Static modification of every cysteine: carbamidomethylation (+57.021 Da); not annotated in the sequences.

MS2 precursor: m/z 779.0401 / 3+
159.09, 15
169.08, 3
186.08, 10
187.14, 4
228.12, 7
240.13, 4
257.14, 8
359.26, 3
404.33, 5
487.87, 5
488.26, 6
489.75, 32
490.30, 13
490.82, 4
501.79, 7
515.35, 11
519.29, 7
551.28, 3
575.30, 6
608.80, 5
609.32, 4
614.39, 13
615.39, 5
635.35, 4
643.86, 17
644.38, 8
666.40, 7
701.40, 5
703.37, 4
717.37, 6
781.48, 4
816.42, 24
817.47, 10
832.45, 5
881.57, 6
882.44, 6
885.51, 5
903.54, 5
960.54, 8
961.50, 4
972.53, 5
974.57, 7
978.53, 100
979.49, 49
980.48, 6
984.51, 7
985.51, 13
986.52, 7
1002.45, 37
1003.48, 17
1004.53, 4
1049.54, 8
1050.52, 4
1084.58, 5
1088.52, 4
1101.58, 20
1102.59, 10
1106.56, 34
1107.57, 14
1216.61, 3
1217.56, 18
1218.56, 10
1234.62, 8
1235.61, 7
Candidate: VPNFGVSDWVQGAPTNFDQEK, very strong
Modified residues: none; Error: +2.9 ppm; Share of listed intensity explained: 78%; Protein's organism: Nitrosopumilus maritimus; Measured neutral mass: 2334.098 Da; Order taken from the database: V1-G5, T15-N16, Q19-K21
Interpreted peaks: 404.33 [y3], 519.29 [y4], 666.40 [y5], 881.57 [y7], 978.53 [y8], 489.75 [y8^2], 1049.54 [y9], 1106.56 [y10], 1234.62 [y11], 515.35 [b5], 614.39 [b6], 701.40 [b7], 816.42 [b8], 1002.45 [b9], 1101.58 [b10], 551.28 [b10^2], 643.86 [b12^2], 960.54 [y8-H2O], 1088.52 [y10-H2O], 1216.61 [y11-H2O], 1217.56 [y11-NH3], 608.80 [y11-H2O^2], 984.51 [b9-H2O], 985.51 [b9-NH3], 1084.58 [b10-NH3], 974.57 [a9], 159.09 [imm. W], 817.47 [b8 M+1], 979.49 [y8 M+1], 986.52 [b9-NH3 M+1], 1003.48 [b9 M+1], 1050.52 [y9 M+1], 1102.59 [b10 M+1], 1107.57 [y10 M+1], 1218.56 [y11-NH3 M+1], 1235.61 [y11 M+1]

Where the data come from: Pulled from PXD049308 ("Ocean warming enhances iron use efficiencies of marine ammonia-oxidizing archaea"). Sample species: Nitrosopumilus maritimus SCM1. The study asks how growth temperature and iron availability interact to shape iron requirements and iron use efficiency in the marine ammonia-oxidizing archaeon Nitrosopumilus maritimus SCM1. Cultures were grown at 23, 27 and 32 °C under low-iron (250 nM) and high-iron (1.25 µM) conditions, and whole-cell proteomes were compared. Experimental condition: strain: SCM1; material: whole cells; medium: trace metal clean medium with 1 mM ammonia. The digest was prepared with trypsin. The mass spectrometer used for acquisition was Orbitrap Fusion. MS2 resolution: low (0.5 m/z tolerance).